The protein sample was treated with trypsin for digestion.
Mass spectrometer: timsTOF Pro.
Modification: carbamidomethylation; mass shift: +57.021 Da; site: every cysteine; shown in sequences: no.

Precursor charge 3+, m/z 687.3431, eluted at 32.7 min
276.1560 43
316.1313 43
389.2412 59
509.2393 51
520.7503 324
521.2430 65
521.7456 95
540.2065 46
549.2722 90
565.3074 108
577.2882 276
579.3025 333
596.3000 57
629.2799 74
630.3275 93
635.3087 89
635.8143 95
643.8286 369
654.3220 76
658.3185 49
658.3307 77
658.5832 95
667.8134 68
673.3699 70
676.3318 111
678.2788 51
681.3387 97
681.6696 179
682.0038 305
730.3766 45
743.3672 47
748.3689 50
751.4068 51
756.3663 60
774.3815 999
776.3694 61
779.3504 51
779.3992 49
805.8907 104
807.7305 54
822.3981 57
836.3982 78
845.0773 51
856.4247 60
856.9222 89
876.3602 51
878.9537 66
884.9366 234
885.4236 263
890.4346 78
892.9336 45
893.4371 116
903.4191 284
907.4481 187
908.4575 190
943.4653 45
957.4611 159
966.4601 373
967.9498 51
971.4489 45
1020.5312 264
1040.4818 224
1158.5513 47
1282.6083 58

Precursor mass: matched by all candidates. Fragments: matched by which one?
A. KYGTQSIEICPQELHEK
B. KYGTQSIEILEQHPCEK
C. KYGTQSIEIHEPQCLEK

C
The b and y ions that match come to 13 for A, 13 for B and 21 for C.

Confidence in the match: confident, 99%
Fragment annotation:
774.38 y_6
966.46 y_16 2+
643.83 b_11 2+
579.30 b_10 2+
520.75 y_8 2+
682.00 prec-NH3 3+ isotope
903.42 y_7
577.29 y_9 2+
1020.53 b_9
885.42 y_7-H2O
884.94 y_15 2+
1040.48 y_8
908.46 b_8 isotope
907.45 b_8
681.67 prec-NH3 3+
957.46 b_16 2+
805.89 y_13 2+
681.34 prec-H2O 3+
635.81 b_11-NH3 2+ isotope
549.27 y_4
856.92 y_14 2+ isotope
635.31 b_11-NH3 2+
836.40 b_14 2+
890.43 b_8-NH3
756.37 b_13 2+
856.42 y_14 2+
389.24 y_3
1282.61 y_10
509.24 int. EIHE
892.93 b_15 2+
276.16 y_2